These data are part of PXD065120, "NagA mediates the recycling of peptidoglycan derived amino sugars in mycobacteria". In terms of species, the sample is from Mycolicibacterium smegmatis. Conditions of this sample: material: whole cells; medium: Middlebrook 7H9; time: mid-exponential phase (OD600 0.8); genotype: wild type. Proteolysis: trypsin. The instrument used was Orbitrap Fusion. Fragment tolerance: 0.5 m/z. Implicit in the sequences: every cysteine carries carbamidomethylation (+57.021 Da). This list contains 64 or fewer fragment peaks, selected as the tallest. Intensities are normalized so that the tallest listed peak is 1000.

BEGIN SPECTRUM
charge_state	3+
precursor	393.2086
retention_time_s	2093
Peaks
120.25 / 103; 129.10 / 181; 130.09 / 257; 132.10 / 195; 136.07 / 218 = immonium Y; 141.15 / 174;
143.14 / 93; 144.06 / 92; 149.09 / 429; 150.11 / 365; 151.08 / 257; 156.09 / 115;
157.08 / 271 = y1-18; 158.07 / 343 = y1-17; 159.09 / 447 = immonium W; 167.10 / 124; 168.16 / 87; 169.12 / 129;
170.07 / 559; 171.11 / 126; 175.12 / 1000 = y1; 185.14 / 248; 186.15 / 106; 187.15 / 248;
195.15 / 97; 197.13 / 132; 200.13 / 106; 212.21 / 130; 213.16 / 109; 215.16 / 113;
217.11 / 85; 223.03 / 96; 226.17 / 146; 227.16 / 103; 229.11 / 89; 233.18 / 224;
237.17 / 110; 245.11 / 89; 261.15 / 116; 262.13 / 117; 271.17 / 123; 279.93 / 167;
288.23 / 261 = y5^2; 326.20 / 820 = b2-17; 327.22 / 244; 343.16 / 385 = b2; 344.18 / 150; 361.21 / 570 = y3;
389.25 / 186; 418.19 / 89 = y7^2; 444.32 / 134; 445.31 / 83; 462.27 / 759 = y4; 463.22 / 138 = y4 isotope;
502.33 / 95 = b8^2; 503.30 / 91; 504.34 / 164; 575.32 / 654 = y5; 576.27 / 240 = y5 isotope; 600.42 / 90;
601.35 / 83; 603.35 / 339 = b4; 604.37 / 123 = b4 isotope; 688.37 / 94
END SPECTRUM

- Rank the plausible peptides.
  WRPYLTGER
ID confidence: very strong, 99%

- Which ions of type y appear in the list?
  y1, y3, y4, y5 and y7.

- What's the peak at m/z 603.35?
  The annotation at m/z 603.35 is b4, which stands for the first 4 residues (WRPY), charge 1+.

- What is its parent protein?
  Arylsulfatase AtsA (atsA, I7G5N7), residues 590 to 598; number of other genes with the same peptide: 1.